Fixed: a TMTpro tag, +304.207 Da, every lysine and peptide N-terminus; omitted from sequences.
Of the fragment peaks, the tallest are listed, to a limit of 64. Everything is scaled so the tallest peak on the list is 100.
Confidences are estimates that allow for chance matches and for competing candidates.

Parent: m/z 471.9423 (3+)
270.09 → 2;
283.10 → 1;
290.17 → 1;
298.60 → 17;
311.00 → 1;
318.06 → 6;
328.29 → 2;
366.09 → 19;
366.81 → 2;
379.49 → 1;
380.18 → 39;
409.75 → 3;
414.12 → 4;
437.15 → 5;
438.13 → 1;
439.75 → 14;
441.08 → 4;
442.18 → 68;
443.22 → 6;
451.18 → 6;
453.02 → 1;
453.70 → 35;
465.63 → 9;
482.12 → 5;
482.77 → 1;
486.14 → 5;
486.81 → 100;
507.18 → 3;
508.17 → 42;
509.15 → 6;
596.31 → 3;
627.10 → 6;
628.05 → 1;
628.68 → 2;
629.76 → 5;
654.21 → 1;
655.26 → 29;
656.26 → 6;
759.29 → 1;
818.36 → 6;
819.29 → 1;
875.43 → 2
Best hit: HPGYFGK
Certainty: 0.99
PTMs: only the fixed ones
Intensity explained: 81%
Cleavages seen: 6 of 6
Protein: Large ribosomal subunit protein uL15 (RPL27A, P46776)
Taxon: Homo sapiens
Termini: one end was not made by the enzyme
Order taken from the database: none
Fragment annotation: {"b3 2+": 298.60, "y3 2+": 328.29, "b4 2+": 380.18, "y4 2+": 409.75, "a1": 414.12, "b1": 442.18, "b1 M+1": 443.22, "y1": 451.18, "b5 2+": 453.70, "b6 2+": 482.12, "y6 2+": 486.81, "y2": 508.17, "y2 M+1": 509.15, "b3": 596.31, "y3": 655.26, "y3 M+1": 656.26, "b4": 759.29, "y4": 818.36, "y4 M+1": 819.29, "y5": 875.43}

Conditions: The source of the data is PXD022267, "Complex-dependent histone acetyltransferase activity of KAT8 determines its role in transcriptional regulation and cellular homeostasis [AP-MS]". The material is from Homo sapiens. Sample details: strain: THP-1; material: cells, anti-FLAG immunoprecipitate; treatment: anti-FLAG pull-down; mixed bait: parental, FLAG-KANSL2, FLAG-KANSL3, FLAG-KAT8. Digested with trypsin. The peptide ions were fragmented by CID; the mass spectrometer was Orbitrap Fusion Lumos. Fragment masses are of low resolution, good to about 0.5 m/z.